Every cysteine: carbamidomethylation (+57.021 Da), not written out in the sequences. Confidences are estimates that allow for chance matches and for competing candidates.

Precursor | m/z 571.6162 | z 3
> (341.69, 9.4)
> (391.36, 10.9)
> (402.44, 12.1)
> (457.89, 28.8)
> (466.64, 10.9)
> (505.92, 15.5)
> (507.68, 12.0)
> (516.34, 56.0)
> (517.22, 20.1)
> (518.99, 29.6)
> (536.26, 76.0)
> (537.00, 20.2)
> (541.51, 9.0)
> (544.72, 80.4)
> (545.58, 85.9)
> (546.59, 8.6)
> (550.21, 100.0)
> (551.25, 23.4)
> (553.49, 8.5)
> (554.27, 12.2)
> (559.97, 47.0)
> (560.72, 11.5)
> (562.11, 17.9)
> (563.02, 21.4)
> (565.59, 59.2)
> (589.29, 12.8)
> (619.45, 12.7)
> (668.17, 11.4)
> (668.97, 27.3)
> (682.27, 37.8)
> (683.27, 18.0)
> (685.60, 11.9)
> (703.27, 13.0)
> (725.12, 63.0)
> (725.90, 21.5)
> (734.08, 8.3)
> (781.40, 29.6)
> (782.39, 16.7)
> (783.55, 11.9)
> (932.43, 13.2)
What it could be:
  FVNDLNTQVMEFQK (very high, 99%)
Precursor mass error: +1.6 ppm; Backbone bonds with an ion: 7 of 13; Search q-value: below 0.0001; Precursor neutral mass: 1711.827 Da; Residues the ladder does not order: F1-V2, N3-D4, T7-Q8, E11-K14
Peaks accounted for:
> (341.69, 9.4) y5^2+
> (391.36, 10.9) y6^2+
> (402.44, 12.1) ?
> (457.89, 28.8) b8-H2O^2+
> (466.64, 10.9) b8^2+
> (505.92, 15.5) y8^2+
> (507.68, 12.0) ?
> (516.34, 56.0) b9^2+
> (517.22, 20.1) ?
> (518.99, 29.6) ?
> (536.26, 76.0) ?
> (537.00, 20.2) ?
> (541.51, 9.0) ?
> (544.72, 80.4) ?
> (545.58, 85.9) ?
> (546.59, 8.6) ?
> (550.21, 100.0) ?
> (551.25, 23.4) y4
> (553.49, 8.5) ?
> (554.27, 12.2) ?
> (559.97, 47.0) ?
> (560.72, 11.5) ?
> (562.11, 17.9) ?
> (563.02, 21.4) y9^2+
> (565.59, 59.2) parent-H2O^3+
> (589.29, 12.8) b5
> (619.45, 12.7) y10^2+
> (668.17, 11.4) ?
> (668.97, 27.3) ?
> (682.27, 37.8) y5
> (683.27, 18.0) y5 iso1
> (685.60, 11.9) ?
> (703.27, 13.0) b6
> (725.12, 63.0) ?
> (725.90, 21.5) ?
> (734.08, 8.3) y12^2+
> (781.40, 29.6) y6
> (782.39, 16.7) y6 iso1
> (783.55, 11.9) ?
> (932.43, 13.2) b8

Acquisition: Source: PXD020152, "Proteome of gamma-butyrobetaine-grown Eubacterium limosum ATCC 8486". Sampled organism(s): Eubacterium limosum. Recorded for this sample: strain: ATCC 8486; genome: CP019962.1; material: cells; treatment: gamma-butyrobetaine as growth substrate; dose: 50 mM; medium: defined anaerobic low salt medium. Protease: trypsin. MS used: Orbitrap Fusion. Low-resolution MS/MS; allow 0.5 m/z on fragment masses.